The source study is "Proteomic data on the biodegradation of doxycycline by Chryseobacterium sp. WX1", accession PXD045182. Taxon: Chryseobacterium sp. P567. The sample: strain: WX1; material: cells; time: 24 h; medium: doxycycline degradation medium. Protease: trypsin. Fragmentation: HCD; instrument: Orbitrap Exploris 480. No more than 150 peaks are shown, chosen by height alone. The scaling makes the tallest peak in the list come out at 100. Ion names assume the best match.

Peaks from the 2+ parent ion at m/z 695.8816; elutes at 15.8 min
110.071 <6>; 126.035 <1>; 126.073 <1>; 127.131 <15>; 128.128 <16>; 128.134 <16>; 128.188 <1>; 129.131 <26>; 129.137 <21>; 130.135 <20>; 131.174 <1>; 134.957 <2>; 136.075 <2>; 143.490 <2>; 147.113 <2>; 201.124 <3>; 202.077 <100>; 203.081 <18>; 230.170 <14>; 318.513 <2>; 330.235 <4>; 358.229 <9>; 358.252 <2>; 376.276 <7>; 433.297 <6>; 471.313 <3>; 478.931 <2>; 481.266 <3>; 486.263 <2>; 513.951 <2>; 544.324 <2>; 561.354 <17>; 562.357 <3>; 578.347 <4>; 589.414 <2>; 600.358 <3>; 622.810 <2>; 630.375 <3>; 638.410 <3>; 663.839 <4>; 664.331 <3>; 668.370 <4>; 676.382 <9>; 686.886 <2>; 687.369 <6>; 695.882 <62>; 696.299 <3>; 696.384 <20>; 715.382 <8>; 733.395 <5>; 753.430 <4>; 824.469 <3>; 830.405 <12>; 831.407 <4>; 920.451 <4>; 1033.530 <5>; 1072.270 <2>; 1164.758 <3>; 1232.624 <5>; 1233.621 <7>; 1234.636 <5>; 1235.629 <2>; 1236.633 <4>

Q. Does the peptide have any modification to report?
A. The answer is yes: a TMT 6/10/11-plex tag on the N-terminus, deamidation on N5 and a TMT 6/10/11-plex tag on K8.

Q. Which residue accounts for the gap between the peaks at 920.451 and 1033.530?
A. The residue matching the gap of 113.079 is leucine or isoleucine (L/I), residue mass 113.084.

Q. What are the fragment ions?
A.
y1	376.276
y2	433.297
y3	561.354
y4	676.382
y6	920.451
y7	1033.530
b1	358.229
b2	471.313
b3	600.358
b4	715.382
b5	830.405
y3-17	544.324
a1	330.235
prec-17^2+	687.369
prec^2+	695.882
whole tag	230.170
reporter	127.131
reporter	128.128
reporter	128.134
reporter	129.131
reporter	129.137
reporter	130.135
y3 isotope	562.357
prec^2+ isotope	696.384
b5 isotope	831.407

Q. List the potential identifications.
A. [TMT6plex]-QIEDN[Deamidated]QGK[TMT6plex]
Confidence: firm